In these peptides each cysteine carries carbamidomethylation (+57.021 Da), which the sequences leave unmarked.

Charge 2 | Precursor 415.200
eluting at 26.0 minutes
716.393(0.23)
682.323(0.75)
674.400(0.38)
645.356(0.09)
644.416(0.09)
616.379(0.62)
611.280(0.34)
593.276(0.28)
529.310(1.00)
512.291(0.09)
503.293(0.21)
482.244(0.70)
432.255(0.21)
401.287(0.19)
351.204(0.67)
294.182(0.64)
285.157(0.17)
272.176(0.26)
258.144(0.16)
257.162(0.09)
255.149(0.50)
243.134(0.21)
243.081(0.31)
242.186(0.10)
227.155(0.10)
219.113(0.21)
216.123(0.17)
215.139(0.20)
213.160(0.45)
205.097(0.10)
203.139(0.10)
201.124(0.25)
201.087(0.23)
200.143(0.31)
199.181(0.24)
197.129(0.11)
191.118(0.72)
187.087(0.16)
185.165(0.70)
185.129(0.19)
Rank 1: FAEMGFK
Estimated confidence: very strong
Other candidates: none in contention
Share of listed intensity explained: 34%
Backbone bonds with an ion: 5 of 6
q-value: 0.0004
Neutral mass: 828.385 Da
Fragment annotation:
716.393(0.23) [unassigned]
682.323(0.75) [y6]
674.400(0.38) [unassigned]
645.356(0.09) [unassigned]
644.416(0.09) [unassigned]
616.379(0.62) [unassigned]
611.280(0.34) [y5]
593.276(0.28) [y5-H2O]
529.310(1.00) [unassigned]
512.291(0.09) [unassigned]
503.293(0.21) [unassigned]
482.244(0.70) [y4]
432.255(0.21) [unassigned]
401.287(0.19) [unassigned]
351.204(0.67) [y3]
294.182(0.64) [y2]
285.157(0.17) [unassigned]
272.176(0.26) [unassigned]
258.144(0.16) [unassigned]
257.162(0.09) [unassigned]
255.149(0.50) [unassigned]
243.134(0.21) [unassigned]
243.081(0.31) [unassigned]
242.186(0.10) [unassigned]
227.155(0.10) [unassigned]
219.113(0.21) [b2]
216.123(0.17) [unassigned]
215.139(0.20) [unassigned]
213.160(0.45) [unassigned]
205.097(0.10) [unassigned]
203.139(0.10) [unassigned]
201.124(0.25) [unassigned]
201.087(0.23) [unassigned]
200.143(0.31) [unassigned]
199.181(0.24) [unassigned]
197.129(0.11) [unassigned]
191.118(0.72) [a2]
187.087(0.16) [unassigned]
185.165(0.70) [unassigned]
185.129(0.19) [unassigned]

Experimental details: Conditions of this sample: organism: Escherichia coli prey with Bdellovibrio bacteriovorus predator; strain: B. bacteriovorus HD100 Δbd0875 on E. coli S17-1; material: empty bdelloplasts enriched by Percoll gradient; genotype: predator deletion of bd0875 (MIDAS adhesin). The protease used was trypsin. The mass spectrometer used was Q Exactive, with HCD as the fragmentation method.